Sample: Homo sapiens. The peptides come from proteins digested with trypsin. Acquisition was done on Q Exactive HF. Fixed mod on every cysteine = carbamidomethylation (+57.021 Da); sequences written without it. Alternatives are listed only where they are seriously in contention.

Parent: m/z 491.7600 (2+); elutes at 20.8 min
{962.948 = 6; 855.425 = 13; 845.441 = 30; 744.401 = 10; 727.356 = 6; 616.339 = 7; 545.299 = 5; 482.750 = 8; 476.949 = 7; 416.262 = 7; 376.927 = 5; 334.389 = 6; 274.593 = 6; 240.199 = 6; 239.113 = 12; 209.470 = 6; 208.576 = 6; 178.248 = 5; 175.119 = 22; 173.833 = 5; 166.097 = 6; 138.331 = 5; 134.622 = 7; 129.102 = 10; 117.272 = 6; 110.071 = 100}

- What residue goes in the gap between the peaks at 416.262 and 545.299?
  Gap of 129.037 observed, consistent with residue mass 129.043 for glutamate (E).

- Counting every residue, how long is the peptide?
  Its length is 8 residues.

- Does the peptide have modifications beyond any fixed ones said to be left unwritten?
  Nope.

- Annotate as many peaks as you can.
  imm. H 110.071
y1 175.119
b2 239.113
y3 416.262
parent-18^2 482.750
y4 545.299
y5 616.339
y6 744.401
y7 845.441

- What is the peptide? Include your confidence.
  {"HTQAELQR": 0.90}

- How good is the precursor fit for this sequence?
  The calculated value is m/z 491.7569, and the resulting error is +6.4 ppm.

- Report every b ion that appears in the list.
  b2.

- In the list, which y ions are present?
  y1, y3, y4, y5, y6 and y7.